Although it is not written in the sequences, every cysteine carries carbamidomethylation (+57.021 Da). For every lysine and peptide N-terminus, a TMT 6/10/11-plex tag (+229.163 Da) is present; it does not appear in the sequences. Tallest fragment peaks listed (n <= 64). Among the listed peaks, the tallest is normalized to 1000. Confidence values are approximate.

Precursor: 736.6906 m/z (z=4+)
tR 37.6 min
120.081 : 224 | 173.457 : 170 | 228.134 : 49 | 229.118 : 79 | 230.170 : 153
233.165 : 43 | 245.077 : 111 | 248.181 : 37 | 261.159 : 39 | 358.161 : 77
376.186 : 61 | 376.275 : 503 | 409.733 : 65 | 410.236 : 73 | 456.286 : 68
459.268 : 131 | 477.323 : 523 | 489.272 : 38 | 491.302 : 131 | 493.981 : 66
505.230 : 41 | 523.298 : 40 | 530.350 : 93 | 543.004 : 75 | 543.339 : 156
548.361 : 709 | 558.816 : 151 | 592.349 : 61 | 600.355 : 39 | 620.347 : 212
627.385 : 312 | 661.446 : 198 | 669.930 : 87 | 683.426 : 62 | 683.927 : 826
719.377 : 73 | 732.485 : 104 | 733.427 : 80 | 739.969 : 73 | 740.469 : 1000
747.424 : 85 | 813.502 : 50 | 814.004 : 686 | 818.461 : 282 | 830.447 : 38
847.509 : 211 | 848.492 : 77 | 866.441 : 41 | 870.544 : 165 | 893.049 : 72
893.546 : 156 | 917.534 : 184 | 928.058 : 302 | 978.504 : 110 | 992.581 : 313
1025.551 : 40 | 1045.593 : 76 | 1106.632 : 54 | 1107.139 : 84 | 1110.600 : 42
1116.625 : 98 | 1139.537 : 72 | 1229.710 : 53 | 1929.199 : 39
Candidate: LAKENAPAIIFIDEIDAIATK [confident]
Molecular formula: C127[13C]12H230N27[15N]3O38
Calculated mass: 2942.7301 Da
Intensity explained: 69%
Cleavages seen: 14 of 20
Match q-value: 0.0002
Source protein: 26S proteasome regulatory subunit 6B (PSMC4, P43686)
Residues: 253-273
Organism: Homo sapiens
Stretches of unproven order: L1-A6, P7-A8
Labelled peaks: 120.081 = imm. F, 229.118 = int ID, 230.170 = cleaved tag, 233.165 = int IF-CO, 245.077 = int DE, 261.159 = int IF, 358.161 = int IDE, 376.186 = int FID, 376.275 = y_1, 477.323 = y_2, 489.272 = int IFID, 505.230 = int FIDE, 530.350 = y_3-H2O, 543.339 = b_6^2, 548.361 = y_3, 627.385 = b_8^2, 661.446 = y_4, 683.927 = b_9^2, 732.485 = y_5, 740.469 = b_10^2, 814.004 = b_11^2, 847.509 = y_6, 870.544 = b_12^2, 928.058 = b_13^2, 992.581 = b_14^2, 1106.632 = b_16^2, 1107.139 = b_16^2 13C
Apparently also in the isolation window: LQEFAVQALMNLEDK/3 at m/z 736.41, with 491.302 = y_2, 600.355 = b_3, 620.347 = y_3, 733.427 = y_4, 747.424 = b_4, 818.461 = b_5, 917.534 = b_6, 1045.593 = b_7, 1116.625 = b_8, 1229.710 = b_9

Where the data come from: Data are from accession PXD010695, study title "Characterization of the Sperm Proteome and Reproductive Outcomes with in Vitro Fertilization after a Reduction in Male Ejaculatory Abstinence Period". The sample was obtained from Homo sapiens. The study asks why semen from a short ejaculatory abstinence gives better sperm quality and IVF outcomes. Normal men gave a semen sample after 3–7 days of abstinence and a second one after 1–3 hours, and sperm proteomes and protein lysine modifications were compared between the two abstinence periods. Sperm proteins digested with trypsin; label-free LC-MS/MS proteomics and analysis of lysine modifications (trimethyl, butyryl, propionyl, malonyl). Recorded for this sample: material: sperm from semen; clinical group: normal. enzyme=trypsin. Acquisition: HCD on Orbitrap Fusion.